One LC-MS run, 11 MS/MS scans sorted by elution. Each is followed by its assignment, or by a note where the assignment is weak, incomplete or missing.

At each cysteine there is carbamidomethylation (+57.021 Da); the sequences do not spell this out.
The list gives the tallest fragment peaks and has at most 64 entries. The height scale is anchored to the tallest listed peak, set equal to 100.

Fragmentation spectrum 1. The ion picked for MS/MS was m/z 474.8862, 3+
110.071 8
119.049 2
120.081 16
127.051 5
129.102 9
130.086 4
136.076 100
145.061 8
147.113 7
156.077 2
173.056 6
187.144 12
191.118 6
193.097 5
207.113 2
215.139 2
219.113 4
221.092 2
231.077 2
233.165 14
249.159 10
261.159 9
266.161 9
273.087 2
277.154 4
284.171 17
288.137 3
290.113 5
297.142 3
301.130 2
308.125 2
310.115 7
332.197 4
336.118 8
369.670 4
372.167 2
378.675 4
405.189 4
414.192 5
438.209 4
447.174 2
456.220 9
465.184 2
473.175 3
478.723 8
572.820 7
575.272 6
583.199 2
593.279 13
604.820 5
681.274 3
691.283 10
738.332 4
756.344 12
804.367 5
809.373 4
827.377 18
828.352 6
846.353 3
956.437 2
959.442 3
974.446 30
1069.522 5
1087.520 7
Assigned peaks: {"y1 +K": 147.11, "y2 +H": 284.17, "y4 +GD": 456.22, "y5 +H": 593.28, "y5++": 297.14, "y6 +Y": 756.34, "y6++": 378.68, "y7 +A": 827.38, "y7++": 414.19, "y8 +F": 974.45, "b2 +DG": 173.06, "b3 +Y": 336.12, "y1-H2O": 129.10, "y1-NH3": 130.09, "y2-H2O": 266.16, "y4-H2O": 438.21, "y5-H2O": 575.27, "y5-H2O++": 288.14, "y6-H2O": 738.33, "y6-H2O++": 369.67, "y7-H2O": 809.37, "y7-H2O++": 405.19, "y8-H2O": 956.44, "y8-H2O++": 478.72, "y9-H2O": 1069.52, "a2": 145.06, "a3": 308.13, "internal FA-CO": 191.12, "internal GY-CO": 193.10, "internal FA": 219.11, "internal GY": 221.09, "internal LF-CO": 233.17, "internal YL-CO": 249.16, "internal LF": 261.16, "internal YL": 277.15, "internal YH": 301.13, "internal HGD": 310.12, "internal LFA": 332.20, "internal AYH": 372.17, "internal HGDH": 447.17, "internal YHGD": 473.18, "imm(H)": 110.07, "imm(F)": 120.08, "imm(Y)": 136.08}
Candidate sequences:
* DGYLFAYHGDHK, 0.99
Chemical formula: C66H87N17O19
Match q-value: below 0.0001
Order not shown by the fragments: D1-G2, G9-D10

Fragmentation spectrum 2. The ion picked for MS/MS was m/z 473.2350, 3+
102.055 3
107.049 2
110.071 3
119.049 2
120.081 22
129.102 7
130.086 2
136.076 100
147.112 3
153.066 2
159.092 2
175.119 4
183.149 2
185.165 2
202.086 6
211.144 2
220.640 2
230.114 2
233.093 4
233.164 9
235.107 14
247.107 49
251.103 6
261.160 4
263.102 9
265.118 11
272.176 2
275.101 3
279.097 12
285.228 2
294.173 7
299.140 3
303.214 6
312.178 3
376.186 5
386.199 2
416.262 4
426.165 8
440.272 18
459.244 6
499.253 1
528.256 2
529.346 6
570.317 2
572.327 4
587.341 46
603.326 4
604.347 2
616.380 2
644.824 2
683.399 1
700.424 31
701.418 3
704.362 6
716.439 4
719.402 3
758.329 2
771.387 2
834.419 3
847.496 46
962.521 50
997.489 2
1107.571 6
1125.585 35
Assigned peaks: {"y1 +K": 147.11, "y2 +R": 303.21, "y3 +H": 440.27, "y3++": 220.64, "y4 +F": 587.34, "y4++": 294.17, "y5 +L": 700.42, "y6 +F": 847.50, "y7 +D": 962.52, "y8 +Y": 1125.59, "y9++ +Y": 644.82, "y1-H2O": 129.10, "y1-NH3": 130.09, "y4-NH3": 570.32, "y5-NH3": 683.40, "y8-H2O": 1107.57, "b2-H2O": 275.10, "a1": 102.06, "a2": 265.12, "internal FL-CO": 233.16, "internal DF-CO": 235.11, "internal YD-CO": 251.10, "internal FL": 261.16, "internal DF": 263.10, "internal YD": 279.10, "internal DFL": 376.19, "internal YDF": 426.17, "imm(H)": 110.07, "imm(F)": 120.08, "imm(Y)": 136.08}
Candidate sequences:
* EYYDFLFHRK, 0.99
Chemical formula: C69H92N16O17
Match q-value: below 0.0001
Order not shown by the fragments: none

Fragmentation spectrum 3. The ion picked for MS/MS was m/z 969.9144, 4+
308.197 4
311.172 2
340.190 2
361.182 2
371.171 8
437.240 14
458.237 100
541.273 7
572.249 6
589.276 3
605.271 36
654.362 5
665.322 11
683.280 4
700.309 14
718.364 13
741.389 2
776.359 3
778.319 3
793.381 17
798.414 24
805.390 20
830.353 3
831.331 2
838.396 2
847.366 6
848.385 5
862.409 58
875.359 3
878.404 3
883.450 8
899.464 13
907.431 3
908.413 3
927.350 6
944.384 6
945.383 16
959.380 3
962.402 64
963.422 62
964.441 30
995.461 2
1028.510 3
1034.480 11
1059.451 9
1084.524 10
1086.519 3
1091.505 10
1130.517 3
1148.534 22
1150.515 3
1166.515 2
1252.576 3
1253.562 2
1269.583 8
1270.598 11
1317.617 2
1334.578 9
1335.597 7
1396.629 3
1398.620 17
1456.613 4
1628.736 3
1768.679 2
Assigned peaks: {"y3 +GER": 361.18, "y4 +P": 458.24, "y5 +M(ox)": 605.27, "y6 +I": 718.36, "y7 +S": 805.39, "y8 +G": 862.41, "y10 +AT": 1034.48, "y11 +G": 1091.51, "y12 +G": 1148.53, "y14 +GE": 1334.58, "b3 +SPW": 371.17, "b5 +SN": 572.25, "b6 +Q": 700.31, "b7 +F": 847.37, "b8 +D": 962.40, "b9 +P": 1059.45, "b11 +PL": 1269.58, "b12 +E": 1398.62, "y5-CH4SO": 541.27, "y7-CH4SO": 741.39, "y8-CH4SO": 798.41, "y12-H2O": 1130.52, "y14-CH4SO": 1270.60, "b6-NH3": 683.28, "b7-NH3": 830.35, "b8-H2O": 944.38, "b8-NH3": 945.38, "b11-NH3": 1252.58, "internal PPL": 308.20, "internal PPLE": 437.24}
Candidate sequences:
* SPWSNQFDPPLEGGNQGGSGGDGDGEGEGGATGSIM(ox)PGER, 0.90
Chemical formula: C158H234N48O65S
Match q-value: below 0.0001
Order not shown by the fragments: S1-W3, S4-N5, P10-L11, G13-E26, G27-E28, A31-T32, G38-R40

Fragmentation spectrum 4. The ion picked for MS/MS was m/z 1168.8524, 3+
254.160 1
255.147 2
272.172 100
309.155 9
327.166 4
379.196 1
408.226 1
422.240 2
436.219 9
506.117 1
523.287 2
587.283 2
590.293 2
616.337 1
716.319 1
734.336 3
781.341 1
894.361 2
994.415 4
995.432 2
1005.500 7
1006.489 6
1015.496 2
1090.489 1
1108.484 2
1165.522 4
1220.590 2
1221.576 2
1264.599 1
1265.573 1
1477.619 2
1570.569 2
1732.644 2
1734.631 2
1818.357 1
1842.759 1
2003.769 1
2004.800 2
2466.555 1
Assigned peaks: {"y2 +PR": 272.17, "y5 +TKD": 616.34, "y8 +PEY": 1005.50, "y9 +C": 1165.52, "y10 +V": 1264.60, "b4": 379.20, "b5 +G": 436.22, "y2-H2O": 254.16, "y2-NH3": 255.15, "y12-NH3": 1477.62, "b7-H2O": 590.29, "a5": 408.23, "internal PGAT": 327.17, "internal CDDD": 506.12, "internal PGATLM(ox)": 587.28, "internal PEYTKD": 734.34}
Candidate sequences:
* (pyro)-QVAPGATLM(ox)YEDILYACDDDVCPEYTKDPR, 0.60

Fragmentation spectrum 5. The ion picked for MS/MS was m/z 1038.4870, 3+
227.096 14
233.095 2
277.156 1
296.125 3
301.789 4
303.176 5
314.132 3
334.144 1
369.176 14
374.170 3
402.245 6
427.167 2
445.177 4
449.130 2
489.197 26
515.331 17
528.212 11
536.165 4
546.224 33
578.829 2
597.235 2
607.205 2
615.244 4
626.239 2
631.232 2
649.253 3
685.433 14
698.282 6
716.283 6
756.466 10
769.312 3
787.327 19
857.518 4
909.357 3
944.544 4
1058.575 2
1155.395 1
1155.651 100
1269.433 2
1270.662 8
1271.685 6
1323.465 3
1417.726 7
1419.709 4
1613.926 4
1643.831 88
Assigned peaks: {"y2 +QR": 303.18, "y3 +V": 402.25, "y4 +L": 515.33, "y6 +GI": 685.43, "y7 +A": 756.47, "y8 +T": 857.52, "y9 +S": 944.54, "y10 +N": 1058.58, "y11 +P": 1155.65, "y12 +D": 1270.66, "y13 +F": 1417.73, "y15 +PE": 1643.83, "b3-NH3": 314.13, "b4-NH3": 445.18, "b5-NH3": 546.22, "internal TM": 233.10, "internal TTM": 334.14, "internal PEF": 374.17, "internal DDM(ox)A": 449.13, "internal PEFD": 489.20}
Candidate sequences:
* QTTMTSTASDDM(ox)AIPEFDPNSTAGILVQR, 0.70
* QTTM(ox)TSTASDDMAIPEFDPNSTAGILVQR, 0.20
The doubt is over which residue is modified.

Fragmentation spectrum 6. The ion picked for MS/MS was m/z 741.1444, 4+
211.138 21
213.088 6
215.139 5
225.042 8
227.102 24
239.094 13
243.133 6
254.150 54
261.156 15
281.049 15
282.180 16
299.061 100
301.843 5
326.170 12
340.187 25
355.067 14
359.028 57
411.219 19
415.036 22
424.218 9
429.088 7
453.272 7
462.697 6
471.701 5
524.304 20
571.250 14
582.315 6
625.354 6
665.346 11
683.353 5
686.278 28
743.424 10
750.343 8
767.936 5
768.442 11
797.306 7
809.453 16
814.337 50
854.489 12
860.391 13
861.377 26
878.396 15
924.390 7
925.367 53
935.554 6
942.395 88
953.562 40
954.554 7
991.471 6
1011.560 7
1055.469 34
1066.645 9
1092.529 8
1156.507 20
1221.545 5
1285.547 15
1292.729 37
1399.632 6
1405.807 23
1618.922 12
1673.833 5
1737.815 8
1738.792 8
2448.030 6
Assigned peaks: {"y2 +NK": 261.16, "y3 +Y": 424.22, "y4 +M(ox)": 571.25, "y5 +D": 686.28, "y6 +Q": 814.34, "y7 +Q": 942.40, "y7++": 471.70, "y8 +I": 1055.47, "y14": 1737.82, "y6-NH3": 797.31, "y7-CH4SO": 878.40, "y7-H2O": 924.39, "y7-NH3": 925.37, "y7-H2O++": 462.70, "y9-CH4SO": 1092.53, "y14-CH4SO": 1673.83, "b3-H2O": 254.15, "internal PIA": 282.18, "internal VPE": 326.17, "internal PEL": 340.19, "internal PIAE": 411.22, "internal PIAEL": 524.30, "internal PIAELT": 625.35, "internal PELLET": 683.35}
Candidate sequences:
* GTIPIAELTTKVPELLETIQQDM(ox)YNK, 0.90
Chemical formula: C131H217N31O44S
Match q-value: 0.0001
Order not shown by the fragments: G1-V12, P13-T18, N25-K26

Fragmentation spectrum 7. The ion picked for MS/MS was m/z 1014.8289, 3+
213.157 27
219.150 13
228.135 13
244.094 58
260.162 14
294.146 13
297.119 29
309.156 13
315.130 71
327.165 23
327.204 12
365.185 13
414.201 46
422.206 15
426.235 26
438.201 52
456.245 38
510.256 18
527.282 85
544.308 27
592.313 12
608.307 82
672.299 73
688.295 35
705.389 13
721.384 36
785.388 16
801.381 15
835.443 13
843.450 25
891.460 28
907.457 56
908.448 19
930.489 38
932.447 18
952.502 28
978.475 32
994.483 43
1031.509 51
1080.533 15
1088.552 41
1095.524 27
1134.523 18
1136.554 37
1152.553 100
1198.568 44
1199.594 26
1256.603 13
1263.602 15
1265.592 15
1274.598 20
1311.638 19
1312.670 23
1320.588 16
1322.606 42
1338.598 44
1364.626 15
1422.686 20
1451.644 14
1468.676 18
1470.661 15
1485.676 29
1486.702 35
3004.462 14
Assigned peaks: {"y2 +M(ox)K": 294.15, "y4 +GS": 438.20, "y6 +GL": 608.31, "y7 +L": 721.38, "y9 +GE": 907.46, "y10 +S": 994.48, "y11 +T": 1095.52, "y12 +G": 1152.55, "y14 +GE": 1338.60, "y15 +F": 1485.68, "b2 +VI": 213.16, "b3 +N": 327.20, "b4 +E": 456.25, "b5 +A": 527.28, "b9": 952.50, "b11 +MD": 1198.57, "b12 +I": 1311.64, "y6-CH4SO": 544.31, "y9-CH4SO": 843.45, "y10-CH4SO": 930.49, "y12-CH4SO": 1088.55, "y12-H2O": 1134.52, "y13-H2O": 1263.60, "y14-H2O": 1320.59, "y15-NH3": 1468.68, "b5-NH3": 510.26, "b8-H2O": 835.44, "internal NEA-H2O": 297.12, "internal PTQ-H2O": 309.16, "internal NEA": 315.13, "internal PTQ": 327.17, "internal PTQV": 426.24, "internal PTQVMD": 672.30}
Candidate sequences:
* VINEAPTQVMDIFVFGEGTSGELGLGSM(ox)K, 0.99
Chemical formula: C133H212N32O45S2
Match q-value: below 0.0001
Order not shown by the fragments: V1-I2, P6-V9, M10-D11, F13-V14, G16-E17, G21-E22, G24-L25, G26-S27, M28-K29

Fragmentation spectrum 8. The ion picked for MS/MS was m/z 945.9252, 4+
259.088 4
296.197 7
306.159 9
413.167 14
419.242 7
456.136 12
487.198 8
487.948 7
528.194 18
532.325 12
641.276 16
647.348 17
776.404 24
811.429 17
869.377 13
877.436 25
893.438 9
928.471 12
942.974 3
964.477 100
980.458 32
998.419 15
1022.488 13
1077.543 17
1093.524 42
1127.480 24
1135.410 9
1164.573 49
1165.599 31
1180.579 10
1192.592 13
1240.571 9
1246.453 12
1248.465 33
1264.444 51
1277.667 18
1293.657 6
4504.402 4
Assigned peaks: {"y2 +MR": 306.16, "y3 +L": 419.24, "y4 +I": 532.33, "y5 +D": 647.35, "y6 +E": 776.40, "y7 +T": 877.44, "y8 +S": 964.48, "y9 +L": 1077.54, "y10 +S": 1164.57, "y11 +L": 1277.67, "b11": 1135.41, "b12 +E": 1264.44, "b5-H2O": 456.14, "b12-H2O": 1246.45, "internal EE": 259.09, "internal DAEP": 413.17, "internal LDEE": 487.20, "internal PEADDI": 641.28}
Candidate sequences:
* EGDGDAEM(ox)KDAEPEADDILDEEILSLSTEDILMR, 0.90
Chemical formula: C155H250N38O67S2
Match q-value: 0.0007
Order not shown by the fragments: E1-A11, P13-I23, M33-R34

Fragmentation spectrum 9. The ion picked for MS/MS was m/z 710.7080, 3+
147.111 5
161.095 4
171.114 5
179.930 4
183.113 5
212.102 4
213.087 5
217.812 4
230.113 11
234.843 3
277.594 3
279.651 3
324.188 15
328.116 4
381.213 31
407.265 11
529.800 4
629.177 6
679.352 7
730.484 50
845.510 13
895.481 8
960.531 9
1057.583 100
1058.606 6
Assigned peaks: {"y1 +K": 147.11, "y3 +FL": 407.27, "y6 +PII": 730.48, "y7 +D": 845.51, "y8 +D": 960.53, "y9 +P": 1057.58, "b3 +(pyro)-QVL": 324.19, "b4 +G": 381.21, "a2": 183.11, "internal LG": 171.11, "internal TQ-H2O": 212.10, "internal PD": 213.09, "internal TQ": 230.11}
Candidate sequences:
* (pyro)-QVLGATQFSGTPDDPIIFLK, 0.90
Chemical formula: C99H152N22O30
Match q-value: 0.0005
Order not shown by the fragments: Q1-L3, A5-T11, P15-I17, F18-L19

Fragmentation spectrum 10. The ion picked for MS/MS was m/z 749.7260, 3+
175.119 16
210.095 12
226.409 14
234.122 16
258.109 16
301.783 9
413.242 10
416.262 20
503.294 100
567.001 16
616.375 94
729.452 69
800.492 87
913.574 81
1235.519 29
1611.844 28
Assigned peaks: {"y1 +R": 175.12, "y4 +AAV": 416.26, "y5 +S": 503.29, "y6 +L": 616.38, "y7 +L": 729.45, "y8 +A": 800.49, "y9 +L": 913.57, "b11": 1235.52, "a2": 234.12, "internal EQ": 258.11}
Candidate sequences:
* NFGNETVSEQEVLALLSAAVR, 0.90
Chemical formula: C97H159N27O34
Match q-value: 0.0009
Order not shown by the fragments: N1-E11, A18-V20

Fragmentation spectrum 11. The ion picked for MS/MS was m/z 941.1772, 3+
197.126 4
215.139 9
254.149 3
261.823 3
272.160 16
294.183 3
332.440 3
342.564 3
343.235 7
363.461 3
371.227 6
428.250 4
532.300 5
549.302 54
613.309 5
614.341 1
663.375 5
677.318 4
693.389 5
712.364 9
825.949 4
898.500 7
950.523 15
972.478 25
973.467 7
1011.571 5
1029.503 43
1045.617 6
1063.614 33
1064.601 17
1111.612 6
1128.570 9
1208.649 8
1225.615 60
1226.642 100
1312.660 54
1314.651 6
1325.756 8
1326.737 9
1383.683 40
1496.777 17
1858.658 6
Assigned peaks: {"y2 +FK": 294.18, "y5 +PTG": 549.30, "y6 +Y": 712.36, "y8 +PY": 972.48, "y9 +G": 1029.50, "y10 +V": 1128.57, "y11 +P": 1225.62, "y11++": 613.31, "y12 +S": 1312.66, "y13 +A": 1383.68, "y14 +I": 1496.78, "b2 +TL": 215.14, "b3 +G": 272.16, "b4 +V": 371.23, "b5 +G": 428.25, "b11": 950.52, "b12 +L": 1063.61, "b14 +YV": 1325.76, "b2-H2O": 197.13, "b3-H2O": 254.15, "b12-H2O": 1045.62, "b13-H2O": 1208.65, "a4": 343.24}
Candidate sequences:
* TLGVGPPGSALLYVIASPVGPYYPTGFK, 0.99
Chemical formula: C136H205N29O36
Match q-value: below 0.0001
Order not shown by the fragments: T1-L2, P6-L11, Y13-V14, P21-Y22, P24-G26, F27-K28

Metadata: In terms of species, the sample is from Sordaria macrospora. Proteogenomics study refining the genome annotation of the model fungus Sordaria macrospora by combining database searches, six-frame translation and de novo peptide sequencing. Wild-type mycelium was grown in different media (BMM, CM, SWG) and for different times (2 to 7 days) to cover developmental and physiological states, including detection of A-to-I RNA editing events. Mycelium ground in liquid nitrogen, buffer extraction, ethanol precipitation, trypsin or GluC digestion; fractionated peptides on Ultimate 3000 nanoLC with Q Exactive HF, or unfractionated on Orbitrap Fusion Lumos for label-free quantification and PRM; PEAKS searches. The sample: strain: R19027 (wild type); genotype: wild type; genome: PRJNA391581; material: mycelium; time: 7 days; medium: BMM liquid medium; method: trypsin digestion, pH 8. Enzyme used for proteolysis: trypsin.